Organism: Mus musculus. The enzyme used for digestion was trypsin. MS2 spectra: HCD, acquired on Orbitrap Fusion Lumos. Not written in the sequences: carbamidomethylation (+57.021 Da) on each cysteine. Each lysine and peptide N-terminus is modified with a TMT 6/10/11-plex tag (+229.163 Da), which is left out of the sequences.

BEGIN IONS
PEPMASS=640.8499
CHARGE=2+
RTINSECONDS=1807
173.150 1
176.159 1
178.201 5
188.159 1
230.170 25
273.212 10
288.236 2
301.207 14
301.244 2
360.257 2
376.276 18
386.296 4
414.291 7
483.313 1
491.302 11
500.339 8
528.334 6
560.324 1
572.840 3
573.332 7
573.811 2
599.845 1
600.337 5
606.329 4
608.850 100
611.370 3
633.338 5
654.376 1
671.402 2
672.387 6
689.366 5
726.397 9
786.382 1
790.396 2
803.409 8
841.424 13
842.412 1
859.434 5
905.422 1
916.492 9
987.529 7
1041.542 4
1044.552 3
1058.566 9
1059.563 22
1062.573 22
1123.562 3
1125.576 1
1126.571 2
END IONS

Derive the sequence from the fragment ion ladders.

Given a precursor m/z of 640.8499 and a charge of 2+, the neutral mass equals 1279.685 Da.

y ladder from the C-terminus, baseline water + proton = 19.018:
y1 376.276: +357.258 = K(+229.16)
y2 491.302: +115.026 = D
y3 606.329: +115.027 = D
Last y ion to whole peptide (MH+): 674.36 = unidentified residues

b series (read from the N-terminus; start 1.007, a proton):
b1 301.207: +300.200 = A with the terminal +229.16
b2 414.291: +113.084 = L/I
b3 528.334: +114.043 = N
b5 790.396: +262.062 = a gap, perhaps D + M(+15.99), or M + M
b6 905.422: +115.026 = D
Whole peptide (MH+, less water) minus the last b ion: 357.26 = K(+229.16)

Joining the ladders at b 528.334 and y 606.329: 147.04 = M(+15.99)

Result: ALNM(+15.99)DDK, 1279.685 Da (calculated). The steps do not tell L from I, so the letters chosen there are not shown by the ladders.

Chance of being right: 99%
Peaks accounted for: 376.276 [y1]; 491.302 [y2]; 606.329 [y3]; 301.207 [b1]; 414.291 [b2]; 528.334 [b3]; 790.396 [b5]; 905.422 [b6]; 689.366 [y4-CH4SO]; 803.409 [y5-CH4SO]; 916.492 [y6-CH4SO]; 611.370 [b4-CH4SO]; 726.397 [b5-CH4SO]; 841.424 [b6-CH4SO]; 273.212 [a1]; 386.296 [a2]; 500.339 [a3]; 608.850 [p-CH4SO 2+]; 230.170 [intact tag]